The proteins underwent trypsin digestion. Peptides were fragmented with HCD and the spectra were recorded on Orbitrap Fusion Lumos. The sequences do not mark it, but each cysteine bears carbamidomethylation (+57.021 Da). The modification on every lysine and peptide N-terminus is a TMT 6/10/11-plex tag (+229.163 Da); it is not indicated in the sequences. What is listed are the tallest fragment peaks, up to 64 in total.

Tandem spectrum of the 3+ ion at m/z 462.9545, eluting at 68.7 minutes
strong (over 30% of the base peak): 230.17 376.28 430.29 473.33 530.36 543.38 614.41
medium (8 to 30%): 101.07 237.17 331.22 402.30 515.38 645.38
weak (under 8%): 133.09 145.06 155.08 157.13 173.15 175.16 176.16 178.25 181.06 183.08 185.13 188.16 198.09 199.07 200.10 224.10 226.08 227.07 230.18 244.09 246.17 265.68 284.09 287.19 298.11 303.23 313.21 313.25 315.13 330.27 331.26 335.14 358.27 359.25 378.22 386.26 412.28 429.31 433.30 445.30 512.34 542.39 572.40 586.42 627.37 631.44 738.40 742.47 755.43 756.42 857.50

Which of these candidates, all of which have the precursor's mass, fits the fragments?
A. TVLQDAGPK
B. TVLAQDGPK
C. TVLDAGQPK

Answer: B (TVLAQDGPK). Compare the matched b and y ions: 9 for A, 12 for B and 6 for C.

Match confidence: 99%
Peak annotations:
101.07	immonium Q
155.08	internal GP
157.13	internal LA-28
185.13	internal LA
200.10	internal AQ
230.17	intact tag
237.17	y2^2+
244.09	internal QD
265.68	y3^2+
303.23	a1
315.13	internal AQD
331.22	b1
358.27	y1-18
359.25	y1-17
376.28	y1
378.22	y5-18^2+
402.30	a2
412.28	b2-18
430.29	b2
473.33	y2
512.34	y3-18
515.38	a3
530.36	y3
543.38	b3
586.42	a4
614.41	b4
627.37	y4-18
645.38	y4
742.47	b5
755.43	y5-18
756.42	y5-17
857.50	b6